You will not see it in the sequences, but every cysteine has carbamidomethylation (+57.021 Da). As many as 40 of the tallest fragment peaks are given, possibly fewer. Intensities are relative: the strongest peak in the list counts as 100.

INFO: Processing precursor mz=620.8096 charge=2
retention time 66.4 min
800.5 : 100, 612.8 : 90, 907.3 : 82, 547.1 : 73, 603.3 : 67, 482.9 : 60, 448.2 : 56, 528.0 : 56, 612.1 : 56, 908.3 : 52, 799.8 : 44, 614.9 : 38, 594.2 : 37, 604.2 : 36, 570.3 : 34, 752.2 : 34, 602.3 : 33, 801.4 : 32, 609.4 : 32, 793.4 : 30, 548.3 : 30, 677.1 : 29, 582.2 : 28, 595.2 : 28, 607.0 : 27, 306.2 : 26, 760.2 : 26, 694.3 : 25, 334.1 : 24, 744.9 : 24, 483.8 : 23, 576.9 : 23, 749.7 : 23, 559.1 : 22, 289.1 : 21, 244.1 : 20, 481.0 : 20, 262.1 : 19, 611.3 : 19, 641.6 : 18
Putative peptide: WFFNVVGESR
Certainty: 99%
Also possible: none
Mods: none | Theoretical neutral mass: 1239.6037 Da | Precursor error: +0.8 ppm | Backbone bonds with an ion: 7 of 9 | Precursor neutral mass: 1239.605 Da | Residues the ladder does not order: G7-E8, S9-R10
Matched peaks:
- y(2)-H2O, 244.1
- y(2), 262.1
- a(2), 306.2
- b(2), 334.1
- y(4), 448.2
- y(9)++, 528.0
- y(5), 547.1
- y(5) iso1, 548.3
- b(4), 595.2
- prec-H2O++, 612.1
- b(5), 694.3
- y(7), 760.2
- b(6), 793.4
- y(8), 907.3
- y(8) iso1, 908.3

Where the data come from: The protein sample was treated with trypsin for digestion. The fragmentation method was CID. Fragment masses are of low resolution, good to about 0.5 m/z.